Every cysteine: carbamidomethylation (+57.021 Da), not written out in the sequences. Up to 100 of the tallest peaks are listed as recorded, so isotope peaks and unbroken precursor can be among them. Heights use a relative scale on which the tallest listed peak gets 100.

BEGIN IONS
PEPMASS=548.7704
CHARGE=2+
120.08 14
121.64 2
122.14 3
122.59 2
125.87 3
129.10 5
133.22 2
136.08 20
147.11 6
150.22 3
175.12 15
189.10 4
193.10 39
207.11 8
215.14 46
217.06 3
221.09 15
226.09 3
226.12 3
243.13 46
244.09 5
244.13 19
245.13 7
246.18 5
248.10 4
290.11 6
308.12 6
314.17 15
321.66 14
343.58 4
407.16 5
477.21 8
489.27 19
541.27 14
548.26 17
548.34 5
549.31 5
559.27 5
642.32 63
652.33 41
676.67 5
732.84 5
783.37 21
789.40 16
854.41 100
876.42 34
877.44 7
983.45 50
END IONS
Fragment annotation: 147.11 -> y1, 246.18 -> y2, 489.27 -> y5, 652.33 -> y6, 783.37 -> y7, 854.41 -> y8, 983.45 -> y9, 243.13 -> b2, 314.17 -> b3, 129.10 -> y1-H2O, 215.14 -> a2, 193.10 -> int(YG-CO), 221.09 -> int(YG), 244.09 -> int(GGE), 136.08 -> imm Y
Top hit: IEAMYGGEVK [99%]
Modified residues: none; Formula: C48H77N11O16S; Mass error: -0.7 ppm; Cleavages seen: 7 of 9; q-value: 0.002; Protein match: ribose-5-phosphate isomerase (LOC113508342, A0A7E5X385)

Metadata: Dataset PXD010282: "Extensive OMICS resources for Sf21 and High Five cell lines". The study covers Spodoptera frugiperda and Trichoplusia ni. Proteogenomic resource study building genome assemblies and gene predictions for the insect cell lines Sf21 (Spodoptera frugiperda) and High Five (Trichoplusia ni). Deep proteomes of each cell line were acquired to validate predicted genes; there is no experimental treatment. Sample conditions: strain: High Five; material: cells; extract: tryptic peptides, high pH reversed-phase prefractionated; method: MaxQuant Andromeda peak list, HCD FTMS. Cleaved with trypsin. Processing: isotope clusters collapsed and converted to charge 1; other peaks left as measured.